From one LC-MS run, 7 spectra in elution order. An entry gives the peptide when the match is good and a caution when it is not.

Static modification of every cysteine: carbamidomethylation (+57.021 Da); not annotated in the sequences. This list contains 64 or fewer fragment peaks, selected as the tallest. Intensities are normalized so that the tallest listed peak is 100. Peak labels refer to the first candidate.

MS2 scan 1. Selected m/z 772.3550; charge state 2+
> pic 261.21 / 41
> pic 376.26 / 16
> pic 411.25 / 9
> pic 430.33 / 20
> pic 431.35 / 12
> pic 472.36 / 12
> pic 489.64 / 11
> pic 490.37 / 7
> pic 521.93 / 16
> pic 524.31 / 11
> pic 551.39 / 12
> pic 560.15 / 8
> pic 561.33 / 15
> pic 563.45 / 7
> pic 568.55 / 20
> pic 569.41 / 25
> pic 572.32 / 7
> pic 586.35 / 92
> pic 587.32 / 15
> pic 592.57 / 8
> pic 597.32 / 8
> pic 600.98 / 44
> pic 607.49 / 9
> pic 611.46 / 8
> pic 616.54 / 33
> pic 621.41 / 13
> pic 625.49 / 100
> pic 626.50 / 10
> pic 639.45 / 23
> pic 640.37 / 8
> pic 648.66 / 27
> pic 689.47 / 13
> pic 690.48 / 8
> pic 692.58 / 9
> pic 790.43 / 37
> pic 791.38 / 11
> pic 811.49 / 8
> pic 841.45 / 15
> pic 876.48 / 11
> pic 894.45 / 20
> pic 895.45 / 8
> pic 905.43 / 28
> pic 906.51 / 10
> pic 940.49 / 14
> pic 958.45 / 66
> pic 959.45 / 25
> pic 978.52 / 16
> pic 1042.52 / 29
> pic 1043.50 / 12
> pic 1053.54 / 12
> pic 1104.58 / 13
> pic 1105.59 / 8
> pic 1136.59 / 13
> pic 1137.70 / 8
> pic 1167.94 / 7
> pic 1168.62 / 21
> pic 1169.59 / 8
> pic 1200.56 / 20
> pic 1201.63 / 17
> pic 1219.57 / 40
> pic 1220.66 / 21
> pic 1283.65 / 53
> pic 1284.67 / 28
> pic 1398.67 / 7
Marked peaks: 261.21 [y2 +NK], 376.26 [y3 +D], 586.35 [y5 +PL], 790.43 [y7 +GM(ox)], 905.43 [y8 +D], 1042.52 [y9 +H], 521.93 [y9^2+], 572.32 [y10^2+ +T], 1200.56 [y11 +G], 600.98 [y11^2+], 639.45 [b6], 811.49 [b8 +DG], 958.45 [b9 +M(ox)], 1168.62 [b11 +PL], 1283.65 [b12 +D], 472.36 [y4-NH3], 569.41 [y5-NH3], 563.45 [y10-H2O^2+], 621.41 [b6-H2O], 940.49 [b9-H2O], 611.46 [a6], 587.32 [y5 isotope], 640.37 [b6 isotope], 791.38 [y7 isotope], 906.51 [y8 isotope], 959.45 [b9 isotope], 1043.50 [y9 isotope], 1169.59 [b11 isotope], 1201.63 [y11 isotope], 1284.67 [b12 isotope]
Candidate peptides:
* TEIGTHDGM(ox)PLDNK 99%
Chemical formula: C63H102N18O25S
Taxon: Bdellovibrio bacteriovorus

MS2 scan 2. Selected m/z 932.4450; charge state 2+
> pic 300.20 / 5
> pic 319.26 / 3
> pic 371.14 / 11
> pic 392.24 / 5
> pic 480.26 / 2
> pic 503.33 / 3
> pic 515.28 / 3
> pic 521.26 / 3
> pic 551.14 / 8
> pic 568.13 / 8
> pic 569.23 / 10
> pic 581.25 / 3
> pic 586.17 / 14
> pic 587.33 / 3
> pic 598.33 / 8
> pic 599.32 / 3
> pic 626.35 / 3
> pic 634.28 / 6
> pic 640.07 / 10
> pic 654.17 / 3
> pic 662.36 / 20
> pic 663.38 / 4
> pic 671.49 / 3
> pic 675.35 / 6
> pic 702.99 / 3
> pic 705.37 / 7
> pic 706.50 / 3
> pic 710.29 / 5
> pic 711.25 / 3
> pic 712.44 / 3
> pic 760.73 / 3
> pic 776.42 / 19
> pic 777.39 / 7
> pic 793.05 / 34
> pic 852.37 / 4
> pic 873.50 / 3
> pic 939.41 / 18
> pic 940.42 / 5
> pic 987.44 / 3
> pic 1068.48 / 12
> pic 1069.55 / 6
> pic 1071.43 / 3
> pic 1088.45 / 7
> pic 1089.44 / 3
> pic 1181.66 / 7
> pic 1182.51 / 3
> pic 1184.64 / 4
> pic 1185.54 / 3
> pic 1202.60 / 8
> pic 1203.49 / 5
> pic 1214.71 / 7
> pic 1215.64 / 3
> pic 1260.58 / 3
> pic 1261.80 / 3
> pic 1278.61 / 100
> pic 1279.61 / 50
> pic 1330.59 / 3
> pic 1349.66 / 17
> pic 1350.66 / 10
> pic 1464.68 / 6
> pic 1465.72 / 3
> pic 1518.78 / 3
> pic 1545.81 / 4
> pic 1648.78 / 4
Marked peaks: 319.26 [y3 +ATK], 662.36 [y6 +PM(ox)V], 776.42 [y7 +N], 939.41 [y8 +Y], 1068.48 [y9 +E], 1181.66 [y10 +L], 1278.61 [y11 +P], 640.07 [y11^2+], 1349.66 [y12 +A], 675.35 [y12^2+], 1464.68 [y13 +D], 1648.78 [y15 +PS], 515.28 [b5], 586.17 [b6 +A], 1088.45 [b10], 1202.60 [b11 +N], 1545.81 [b14 +PM(ox)V], 1260.58 [y11-H2O], 568.13 [b6-H2O], 569.23 [b6-NH3], 1071.43 [b10-NH3], 1184.64 [b11-H2O], 587.33 [b6 isotope], 663.38 [y6 isotope], 777.39 [y7 isotope], 940.42 [y8 isotope], 1069.55 [y9 isotope], 1089.44 [b10 isotope], 1182.51 [y10 isotope], 1203.49 [b11 isotope], 1279.61 [y11 isotope], 1350.66 [y12 isotope], 1465.72 [y13 isotope]
Candidate peptides:
* TNPSDAPLEYNPM(ox)VATK 99%
Chemical formula: C80H126N20O29S
Taxon: Bdellovibrio bacteriovorus

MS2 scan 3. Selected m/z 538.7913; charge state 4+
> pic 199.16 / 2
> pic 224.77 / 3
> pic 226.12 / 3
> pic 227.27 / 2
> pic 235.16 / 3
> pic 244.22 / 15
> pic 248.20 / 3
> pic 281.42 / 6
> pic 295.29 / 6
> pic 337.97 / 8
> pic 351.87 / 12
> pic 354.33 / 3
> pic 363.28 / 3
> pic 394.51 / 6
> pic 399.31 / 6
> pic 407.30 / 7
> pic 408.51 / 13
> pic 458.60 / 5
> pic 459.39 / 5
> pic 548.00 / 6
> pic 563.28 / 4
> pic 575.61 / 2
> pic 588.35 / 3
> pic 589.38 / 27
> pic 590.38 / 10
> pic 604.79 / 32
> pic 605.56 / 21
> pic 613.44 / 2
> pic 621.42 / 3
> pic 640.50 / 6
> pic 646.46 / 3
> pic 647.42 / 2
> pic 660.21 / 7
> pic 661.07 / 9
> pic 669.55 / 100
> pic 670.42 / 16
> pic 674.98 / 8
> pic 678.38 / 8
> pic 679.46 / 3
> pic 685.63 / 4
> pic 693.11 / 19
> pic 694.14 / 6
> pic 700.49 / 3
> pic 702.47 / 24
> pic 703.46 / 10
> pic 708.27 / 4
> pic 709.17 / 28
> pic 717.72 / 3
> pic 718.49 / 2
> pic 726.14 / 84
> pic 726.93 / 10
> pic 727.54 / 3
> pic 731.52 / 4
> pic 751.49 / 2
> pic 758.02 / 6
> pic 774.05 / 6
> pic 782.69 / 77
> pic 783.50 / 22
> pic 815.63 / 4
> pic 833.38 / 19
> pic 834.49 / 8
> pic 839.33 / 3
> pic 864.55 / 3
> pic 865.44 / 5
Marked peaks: nothing assigned
Candidate peptides: unidentified

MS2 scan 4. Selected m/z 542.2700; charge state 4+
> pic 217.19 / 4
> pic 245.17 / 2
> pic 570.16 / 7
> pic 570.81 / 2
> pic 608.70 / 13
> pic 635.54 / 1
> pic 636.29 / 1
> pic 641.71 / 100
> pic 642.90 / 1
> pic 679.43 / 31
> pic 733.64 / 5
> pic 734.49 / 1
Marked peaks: 733.64 [y12^2+], 570.16 [y14^3+ +NK], 608.70 [y15^3+ +D], 641.71 [y16^3+ +V], 679.43 [y17^3+ +L], 245.17 [b2 +ML], 217.19 [a2]
Candidate peptides:
* MLVDNKPFTEAHFNLMMK 90%
Chemical formula: C97H152N24O26S3
Taxon: Bdellovibrio bacteriovorus

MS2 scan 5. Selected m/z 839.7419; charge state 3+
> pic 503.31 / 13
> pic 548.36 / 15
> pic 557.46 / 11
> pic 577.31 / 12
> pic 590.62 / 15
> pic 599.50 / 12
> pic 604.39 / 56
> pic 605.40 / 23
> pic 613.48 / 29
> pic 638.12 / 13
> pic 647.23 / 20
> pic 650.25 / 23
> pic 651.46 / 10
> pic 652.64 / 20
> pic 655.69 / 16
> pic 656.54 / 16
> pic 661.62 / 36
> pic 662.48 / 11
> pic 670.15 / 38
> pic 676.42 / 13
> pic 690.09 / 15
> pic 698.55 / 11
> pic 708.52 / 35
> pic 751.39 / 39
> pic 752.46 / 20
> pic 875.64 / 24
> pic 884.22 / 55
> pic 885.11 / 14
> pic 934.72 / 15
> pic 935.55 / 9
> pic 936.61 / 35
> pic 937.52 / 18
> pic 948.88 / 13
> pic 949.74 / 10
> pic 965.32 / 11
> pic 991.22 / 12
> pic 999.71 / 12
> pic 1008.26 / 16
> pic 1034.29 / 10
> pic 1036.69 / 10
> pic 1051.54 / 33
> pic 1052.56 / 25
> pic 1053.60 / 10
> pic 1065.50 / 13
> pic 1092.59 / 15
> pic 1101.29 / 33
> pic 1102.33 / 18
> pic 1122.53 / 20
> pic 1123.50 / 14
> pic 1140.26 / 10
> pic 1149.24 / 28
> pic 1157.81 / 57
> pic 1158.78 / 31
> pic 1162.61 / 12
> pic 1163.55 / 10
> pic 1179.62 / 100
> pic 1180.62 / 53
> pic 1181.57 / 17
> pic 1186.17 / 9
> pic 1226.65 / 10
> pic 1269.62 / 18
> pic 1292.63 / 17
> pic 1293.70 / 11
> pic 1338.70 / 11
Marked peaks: 503.31 [y5], 604.39 [y6 +T], 751.39 [y7 +F], 936.61 [y9 +NA], 1051.54 [y10 +D], 1122.53 [y11 +A], 1179.62 [y12 +G], 590.62 [y12^2+], 1292.63 [y13 +L], 934.72 [y18^2+], 991.22 [y19^2+ +I], 613.48 [b11^2+], 1338.70 [b12 +L], 670.15 [b12^2+], 698.55 [b13^2+ +G], 884.22 [b17^2+], 1008.26 [b19^2+ +FT], 1036.69 [b20^2+ +G], 1101.29 [b21^2+ +E], 1157.81 [b22^2+ +I], 1186.17 [b23^2+ +G], 605.40 [y6 isotope], 752.46 [y7 isotope], 937.52 [y9 isotope], 1052.56 [y10 isotope], 1123.50 [y11 isotope], 1180.62 [y12 isotope], 1293.70 [y13 isotope]
Candidate peptides:
* GHLDNISNNM(ox)LLGADNAFTGEIGK 99%
Chemical formula: C106H169N31O38S

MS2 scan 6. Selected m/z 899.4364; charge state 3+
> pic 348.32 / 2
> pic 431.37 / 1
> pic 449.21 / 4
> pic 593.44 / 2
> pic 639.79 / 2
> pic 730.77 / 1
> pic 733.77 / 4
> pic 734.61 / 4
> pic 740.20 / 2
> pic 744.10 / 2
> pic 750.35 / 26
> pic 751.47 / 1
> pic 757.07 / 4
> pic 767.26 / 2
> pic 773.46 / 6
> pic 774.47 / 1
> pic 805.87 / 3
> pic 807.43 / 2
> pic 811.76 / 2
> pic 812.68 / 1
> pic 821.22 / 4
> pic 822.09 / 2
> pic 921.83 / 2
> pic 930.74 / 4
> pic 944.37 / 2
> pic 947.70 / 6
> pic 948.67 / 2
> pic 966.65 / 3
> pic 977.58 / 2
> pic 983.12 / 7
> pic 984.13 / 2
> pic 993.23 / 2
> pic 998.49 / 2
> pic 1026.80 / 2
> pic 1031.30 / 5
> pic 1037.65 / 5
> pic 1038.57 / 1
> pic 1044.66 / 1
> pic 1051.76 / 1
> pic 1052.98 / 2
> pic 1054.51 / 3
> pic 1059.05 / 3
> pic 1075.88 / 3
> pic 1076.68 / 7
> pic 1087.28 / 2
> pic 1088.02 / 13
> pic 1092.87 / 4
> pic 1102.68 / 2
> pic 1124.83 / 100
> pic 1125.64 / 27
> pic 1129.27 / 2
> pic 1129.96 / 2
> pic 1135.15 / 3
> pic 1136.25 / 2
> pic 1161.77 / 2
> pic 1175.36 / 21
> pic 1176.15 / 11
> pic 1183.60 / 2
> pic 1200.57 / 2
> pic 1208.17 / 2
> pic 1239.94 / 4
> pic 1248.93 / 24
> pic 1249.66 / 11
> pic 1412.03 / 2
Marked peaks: 966.65 [y8], 1037.65 [y9 +A], 1200.57 [y10 +Y], 947.70 [y15^2+], 983.12 [y16^2+ +A], 1124.83 [y18^2+ +PW], 750.35 [y18^3+], 1175.36 [y19^2+ +T], 1248.93 [y20^2+ +F], 449.21 [b4], 930.74 [b15^2+], 1088.02 [b18^2+ +PM(ox)A], 1183.60 [y10-NH3], 1038.57 [y9 isotope]
Candidate peptides:
* SLFTPWALWQHEYAEPM(ox)AFEVK 99%
Chemical formula: C129H178N28O34S
Taxon: Bdellovibrio bacteriovorus

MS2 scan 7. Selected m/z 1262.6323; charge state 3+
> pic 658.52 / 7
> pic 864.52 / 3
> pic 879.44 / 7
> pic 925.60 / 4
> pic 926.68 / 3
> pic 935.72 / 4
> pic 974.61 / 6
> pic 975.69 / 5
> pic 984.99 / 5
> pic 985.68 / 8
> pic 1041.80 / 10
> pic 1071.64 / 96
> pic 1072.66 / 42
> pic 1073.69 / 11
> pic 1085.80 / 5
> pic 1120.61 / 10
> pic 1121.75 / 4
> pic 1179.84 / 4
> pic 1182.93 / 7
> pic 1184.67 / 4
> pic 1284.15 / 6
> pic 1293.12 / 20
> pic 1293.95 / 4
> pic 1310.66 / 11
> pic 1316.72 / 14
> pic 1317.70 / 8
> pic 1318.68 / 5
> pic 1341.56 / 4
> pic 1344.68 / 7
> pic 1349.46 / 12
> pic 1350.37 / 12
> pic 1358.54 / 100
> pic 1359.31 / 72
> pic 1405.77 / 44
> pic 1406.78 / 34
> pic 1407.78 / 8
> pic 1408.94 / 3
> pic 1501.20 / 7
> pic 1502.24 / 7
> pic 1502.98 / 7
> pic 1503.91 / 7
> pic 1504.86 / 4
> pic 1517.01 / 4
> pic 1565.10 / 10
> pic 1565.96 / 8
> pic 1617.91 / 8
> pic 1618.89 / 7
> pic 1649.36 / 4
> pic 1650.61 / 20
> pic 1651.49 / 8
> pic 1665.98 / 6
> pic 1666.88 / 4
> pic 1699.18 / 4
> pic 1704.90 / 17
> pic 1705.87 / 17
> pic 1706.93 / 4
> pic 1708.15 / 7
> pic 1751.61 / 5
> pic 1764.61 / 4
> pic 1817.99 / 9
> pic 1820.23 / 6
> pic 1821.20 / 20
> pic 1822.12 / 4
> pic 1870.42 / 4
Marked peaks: 658.52 [y6], 974.61 [y9 +GMQ], 1071.64 [y10 +P], 1316.72 [y12 +NM], 1617.91 [y14 +DW], 1704.90 [y15 +S], 1817.99 [y16 +I], 1405.77 [b14], 1665.98 [b16 +PY], 935.72 [b18^2+ +GF], 984.99 [b19^2+ +V], 1041.80 [b20^2+ +I], 1358.54 [b25^2+], 1565.10 [b29^2+], 1184.67 [y11-H2O], 1349.46 [b25-H2O^2+], 975.69 [y9 isotope], 1072.66 [y10 isotope], 1317.70 [y12 isotope], 1618.89 [y14 isotope], 1666.88 [b16 isotope], 1705.87 [y15 isotope]
Candidate peptides:
* TALPMIQAAHDAGQPYGFVISDWNMPGMQGIDLLK 90%
Chemical formula: C170H261N43O49S3
Taxon: Bdellovibrio bacteriovorus

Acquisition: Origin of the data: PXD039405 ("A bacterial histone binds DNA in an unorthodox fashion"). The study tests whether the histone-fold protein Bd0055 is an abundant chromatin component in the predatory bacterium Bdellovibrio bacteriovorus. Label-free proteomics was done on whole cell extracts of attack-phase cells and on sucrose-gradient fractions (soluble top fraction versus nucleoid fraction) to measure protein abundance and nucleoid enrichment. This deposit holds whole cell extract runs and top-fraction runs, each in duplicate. Sample details: organism: Bdellovibrio bacteriovorus; material: cells; extract: sucrose gradient top fraction (soluble cytosolic proteins); method: LTQ Orbitrap Velos, CID, 120 min stepped gradient. Cleaved with trypsin. Fragmentation method: CID. Fragment masses are of low resolution, good to about 0.5 m/z.